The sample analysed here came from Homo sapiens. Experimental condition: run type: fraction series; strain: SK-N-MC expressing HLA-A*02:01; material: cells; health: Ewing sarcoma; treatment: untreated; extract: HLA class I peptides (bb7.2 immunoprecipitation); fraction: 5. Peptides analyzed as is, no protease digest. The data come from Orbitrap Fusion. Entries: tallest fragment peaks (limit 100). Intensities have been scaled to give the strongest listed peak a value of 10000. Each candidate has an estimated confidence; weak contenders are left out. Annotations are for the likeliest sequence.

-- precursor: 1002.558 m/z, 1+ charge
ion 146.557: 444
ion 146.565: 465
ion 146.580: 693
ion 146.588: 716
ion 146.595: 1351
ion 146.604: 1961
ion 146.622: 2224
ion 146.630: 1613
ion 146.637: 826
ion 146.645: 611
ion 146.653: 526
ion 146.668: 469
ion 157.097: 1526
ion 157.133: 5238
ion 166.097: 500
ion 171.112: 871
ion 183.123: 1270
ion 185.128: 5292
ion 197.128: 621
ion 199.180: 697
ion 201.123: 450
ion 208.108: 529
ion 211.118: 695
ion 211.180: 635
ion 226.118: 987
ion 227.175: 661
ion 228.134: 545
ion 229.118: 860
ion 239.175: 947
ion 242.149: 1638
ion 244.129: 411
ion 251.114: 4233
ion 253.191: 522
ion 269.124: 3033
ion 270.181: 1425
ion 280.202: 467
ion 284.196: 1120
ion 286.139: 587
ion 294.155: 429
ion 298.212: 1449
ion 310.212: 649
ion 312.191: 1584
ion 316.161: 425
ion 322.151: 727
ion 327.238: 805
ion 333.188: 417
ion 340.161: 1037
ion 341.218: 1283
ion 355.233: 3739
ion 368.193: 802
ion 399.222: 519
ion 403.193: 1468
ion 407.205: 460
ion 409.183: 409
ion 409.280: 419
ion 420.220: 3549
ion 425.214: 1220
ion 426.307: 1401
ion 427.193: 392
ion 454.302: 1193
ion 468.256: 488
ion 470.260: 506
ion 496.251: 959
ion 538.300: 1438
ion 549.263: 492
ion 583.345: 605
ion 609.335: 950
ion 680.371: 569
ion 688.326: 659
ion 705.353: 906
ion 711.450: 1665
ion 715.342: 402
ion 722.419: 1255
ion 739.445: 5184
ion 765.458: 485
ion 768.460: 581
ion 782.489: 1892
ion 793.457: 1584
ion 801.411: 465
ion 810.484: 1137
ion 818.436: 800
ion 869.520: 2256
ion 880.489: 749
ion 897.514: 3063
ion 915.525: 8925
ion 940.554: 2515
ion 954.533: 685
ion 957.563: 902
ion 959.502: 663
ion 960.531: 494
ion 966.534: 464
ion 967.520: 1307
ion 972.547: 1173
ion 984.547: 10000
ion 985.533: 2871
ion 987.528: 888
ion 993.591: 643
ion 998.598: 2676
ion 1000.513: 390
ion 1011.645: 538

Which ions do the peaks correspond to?
y4 at 420.220, y5 at 549.263, y7 at 705.353, y8 at 818.436, b2 at 185.128, b3 at 298.212, b4 at 355.233, b5 at 454.302, b6 at 583.345, b7 at 739.445, b8 at 810.484, b9 at 897.514, y7-NH3 at 688.326, y8-NH3 at 801.411, b7-NH3 at 722.419, b8-NH3 at 793.457, b9-NH3 at 880.489, a2 at 157.133, a4 at 327.238, a5 at 426.307, a7 at 711.450, a8 at 782.489, a9 at 869.520, precursor-H2O at 984.547, precursor-NH3 at 985.533, int LGV at 270.181, int LLG at 284.196, int GVE at 286.139, int LGVE at 399.222

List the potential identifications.
ALLGVERASS [0.99]

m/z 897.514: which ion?
Identity of m/z 897.514: b9 - the first 9 residues (ALLGVERAS), charge 1+.